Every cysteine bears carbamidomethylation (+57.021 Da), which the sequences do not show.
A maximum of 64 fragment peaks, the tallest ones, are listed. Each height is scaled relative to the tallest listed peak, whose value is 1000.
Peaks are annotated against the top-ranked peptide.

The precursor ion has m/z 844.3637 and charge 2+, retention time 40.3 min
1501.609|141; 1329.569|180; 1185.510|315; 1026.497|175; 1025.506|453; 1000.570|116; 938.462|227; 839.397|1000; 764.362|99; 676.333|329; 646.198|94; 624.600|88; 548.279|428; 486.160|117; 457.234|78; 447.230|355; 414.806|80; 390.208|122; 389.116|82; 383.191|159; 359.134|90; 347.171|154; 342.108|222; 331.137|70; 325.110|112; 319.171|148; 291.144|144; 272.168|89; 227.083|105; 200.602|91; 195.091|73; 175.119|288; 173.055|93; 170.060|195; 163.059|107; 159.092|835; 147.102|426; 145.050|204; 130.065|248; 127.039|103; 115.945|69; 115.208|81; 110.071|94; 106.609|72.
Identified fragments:
mz,ion
175.119,y1
319.171,y3
390.208,y4
447.230,y5
548.279,y6
676.333,y7
839.397,y8
938.462,y9
1025.506,y10
1185.510,y11
1329.569,y13
1501.609,y15
359.134,b3
331.137,a3
173.055,internal-GD
159.092,immonium W
Sequence: WGDGSCSVYQTGAGSR [0.99]
Molecular formula: C69H102N22O26S | Monoisotopic mass: 1686.7056 Da | Explained intensity: 58% | Bonds covered: 12 of 15 | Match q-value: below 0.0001 | From protein: Uncharacterized protein (CHLRE_16g654800v5, A0A2K3CT47) | Taxon: Chlamydomonas reinhardtii

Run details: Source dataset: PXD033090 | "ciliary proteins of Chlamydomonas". This one is from Chlamydomonas reinhardtii. Conditions of this sample: strain: 21gr (CC-1690, mt+); genotype: wild type; material: cilia. Proteolysis was carried out with trypsin. Fragmentation by HCD; spectra measured on Q Exactive HF.